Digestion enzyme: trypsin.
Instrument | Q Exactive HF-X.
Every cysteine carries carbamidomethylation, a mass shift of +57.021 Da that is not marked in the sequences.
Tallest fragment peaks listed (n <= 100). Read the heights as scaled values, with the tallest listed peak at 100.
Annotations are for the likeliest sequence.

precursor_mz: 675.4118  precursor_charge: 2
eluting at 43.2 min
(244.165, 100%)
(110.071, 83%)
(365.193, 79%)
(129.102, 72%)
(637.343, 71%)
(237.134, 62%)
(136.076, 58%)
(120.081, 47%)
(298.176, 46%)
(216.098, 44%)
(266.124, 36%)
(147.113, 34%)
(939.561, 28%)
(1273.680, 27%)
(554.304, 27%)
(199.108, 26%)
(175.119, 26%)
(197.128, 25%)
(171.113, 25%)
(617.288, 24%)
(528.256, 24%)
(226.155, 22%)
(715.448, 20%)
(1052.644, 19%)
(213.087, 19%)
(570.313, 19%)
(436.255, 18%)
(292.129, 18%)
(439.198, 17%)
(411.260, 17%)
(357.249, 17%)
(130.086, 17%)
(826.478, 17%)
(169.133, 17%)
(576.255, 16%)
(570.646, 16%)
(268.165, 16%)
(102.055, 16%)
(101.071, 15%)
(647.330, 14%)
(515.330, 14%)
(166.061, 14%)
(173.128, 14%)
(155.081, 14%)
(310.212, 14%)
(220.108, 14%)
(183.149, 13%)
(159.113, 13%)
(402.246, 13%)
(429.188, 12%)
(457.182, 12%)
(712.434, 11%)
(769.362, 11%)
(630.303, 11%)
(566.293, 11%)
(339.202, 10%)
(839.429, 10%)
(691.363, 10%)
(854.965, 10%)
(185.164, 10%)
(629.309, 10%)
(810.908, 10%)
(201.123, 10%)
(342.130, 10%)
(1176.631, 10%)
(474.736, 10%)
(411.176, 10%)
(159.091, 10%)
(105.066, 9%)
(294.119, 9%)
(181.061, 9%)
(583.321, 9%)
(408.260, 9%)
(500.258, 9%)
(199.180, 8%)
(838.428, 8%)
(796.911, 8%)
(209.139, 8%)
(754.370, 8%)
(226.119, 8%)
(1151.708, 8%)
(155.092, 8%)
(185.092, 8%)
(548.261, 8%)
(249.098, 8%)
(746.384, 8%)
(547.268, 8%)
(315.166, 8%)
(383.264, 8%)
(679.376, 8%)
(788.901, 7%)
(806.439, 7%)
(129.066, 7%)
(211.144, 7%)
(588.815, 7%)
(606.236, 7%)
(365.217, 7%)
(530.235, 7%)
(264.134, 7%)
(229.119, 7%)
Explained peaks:
m/z 147.11: y1+
m/z 244.17: y2+
m/z 357.25: y3+
m/z 712.43: y7+
m/z 826.48: y8+
m/z 939.56: y9+
m/z 1052.64: y10+
m/z 1151.71: y11+
m/z 199.11: b2+
m/z 298.18: b3+
m/z 411.26: b4+
m/z 129.10: y1-H2O+
m/z 130.09: y1-NH3+
m/z 226.16: y2-H2O+
m/z 806.44: b8-NH3+
m/z 171.11: a2+
m/z 383.26: a4+
m/z 101.07: immonium Q
Shortlist:
1. TPVILNGQAVLPK [high]
Mods: none
Monoisotopic mass: 1348.8078 Da
Bonds covered: 8 of 12
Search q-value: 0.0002
Neutral mass: 1348.809 Da
Likely co-fragmented peptide: SQVPPGLAPPLQFHPQGPR/3 at m/z 675.03, with y1+ 175.12, b2+ 216.10, b3+ 315.17, y5+ 554.30, b6+ 566.29, b7+ 679.38, y6+ 691.36, y7+ 838.43, y10+ 1176.63, y11+ 1273.68